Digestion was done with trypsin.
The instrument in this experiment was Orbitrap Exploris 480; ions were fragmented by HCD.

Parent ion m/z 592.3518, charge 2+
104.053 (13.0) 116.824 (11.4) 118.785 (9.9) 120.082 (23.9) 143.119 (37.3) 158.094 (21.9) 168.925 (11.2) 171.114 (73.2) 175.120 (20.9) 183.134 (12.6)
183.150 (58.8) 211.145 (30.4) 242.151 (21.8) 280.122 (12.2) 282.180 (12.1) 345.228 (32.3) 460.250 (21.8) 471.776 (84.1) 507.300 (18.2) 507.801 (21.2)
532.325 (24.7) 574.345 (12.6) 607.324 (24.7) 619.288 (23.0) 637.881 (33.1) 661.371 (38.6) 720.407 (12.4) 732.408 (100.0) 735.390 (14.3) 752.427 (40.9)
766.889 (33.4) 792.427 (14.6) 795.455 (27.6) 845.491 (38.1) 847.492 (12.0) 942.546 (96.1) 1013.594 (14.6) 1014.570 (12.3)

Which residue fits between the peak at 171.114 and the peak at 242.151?
The gap equals 71.037 and corresponds to alanine (A), which has a residue mass of 71.037.

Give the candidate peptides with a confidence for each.
GLAPLAELLMR [firm]

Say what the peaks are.
732.41 y6
942.55 y8
471.78 y8(2+)
171.11 b2
183.15 internal-PL-28
661.37 y5
845.49 y7
143.12 a2
211.15 internal-PL
532.33 y4
158.09 y1-17
242.15 b3
507.80 y9(2+) 13C
175.12 y1
507.30 y9(2+)
1013.59 y9
104.05 imm. M
282.18 internal-LAP

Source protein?
RNA-binding transcriptional accessory protein (C3Y92_09835, A0A4P6HQJ6, Solidesulfovibrio carbinolicus), residues 121 to 131.

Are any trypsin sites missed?
No site was missed.

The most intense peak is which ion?
The signal at m/z 732.408 is annotated y6: the last 6 residues (AELLMR), charge 1+.

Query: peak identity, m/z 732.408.
m/z 732.408 represents y6, namely the last 6 residues (AELLMR), charge 1+.